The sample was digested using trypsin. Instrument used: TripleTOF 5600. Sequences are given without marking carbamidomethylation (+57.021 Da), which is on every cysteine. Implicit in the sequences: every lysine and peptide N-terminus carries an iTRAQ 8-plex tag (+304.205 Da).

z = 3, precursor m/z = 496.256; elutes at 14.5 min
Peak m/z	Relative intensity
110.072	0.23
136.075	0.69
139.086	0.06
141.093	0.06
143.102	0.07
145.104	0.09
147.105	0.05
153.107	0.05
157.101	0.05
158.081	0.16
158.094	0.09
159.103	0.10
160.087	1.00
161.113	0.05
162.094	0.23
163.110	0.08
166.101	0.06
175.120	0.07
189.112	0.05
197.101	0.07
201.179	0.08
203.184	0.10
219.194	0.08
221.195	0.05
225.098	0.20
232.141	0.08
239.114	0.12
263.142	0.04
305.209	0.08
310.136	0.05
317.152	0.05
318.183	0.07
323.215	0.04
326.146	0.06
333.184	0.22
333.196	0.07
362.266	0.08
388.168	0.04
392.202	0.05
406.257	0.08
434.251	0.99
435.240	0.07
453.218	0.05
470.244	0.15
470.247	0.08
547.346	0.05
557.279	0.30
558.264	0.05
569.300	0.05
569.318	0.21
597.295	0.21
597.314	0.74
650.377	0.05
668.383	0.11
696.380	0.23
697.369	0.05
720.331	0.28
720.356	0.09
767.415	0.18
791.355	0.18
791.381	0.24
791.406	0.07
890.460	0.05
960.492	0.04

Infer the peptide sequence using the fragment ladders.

The uncharged mass of the precursor at m/z 496.256 (3+) is 1485.746 Da.

Series: y; read from: C-terminus; start: water plus a proton (19.018):
y1 175.120: +156.102 = R
y2 232.141: +57.021 = G
y3 333.184: +101.043 = T
y4 470.247: +137.063 = H
y5 557.279: +87.032 = S
y6 720.331: +163.052 = Y
y7 791.381: +71.050 = A
y8 890.460: +99.079 = V
From the final y ion to the full peptide (MH+): 596.29 = perhaps E + Y, after taking off the terminal +304.21 (order unknown)

b ladder from the N-terminus, baseline proton = 1.007:
b1 434.251: +433.244 = E with the terminal +304.21
b2 597.314: +163.063 = Y
b3 696.380: +99.066 = V
b4 767.415: +71.035 = A

We match the spectrum to EYVAYSHTGR, calculated mass 1485.752 Da.

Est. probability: 0.99
Identified fragments: 110.072: imm. H, 136.075: imm. Y, 158.094: y1-NH3, 175.120: y1, 197.101: internal SH-CO, 225.098: internal SH, 232.141: y2, 239.114: internal HT, 305.209: whole tag, 326.146: internal SHT, 333.184: y3, 406.257: a1, 434.251: b1, 453.218: y4-NH3, 470.247: y4, 557.279: y5, 569.318: a2, 597.314: b2, 668.383: a3, 696.380: b3, 720.331: y6, 767.415: b4, 791.381: y7, 890.460: y8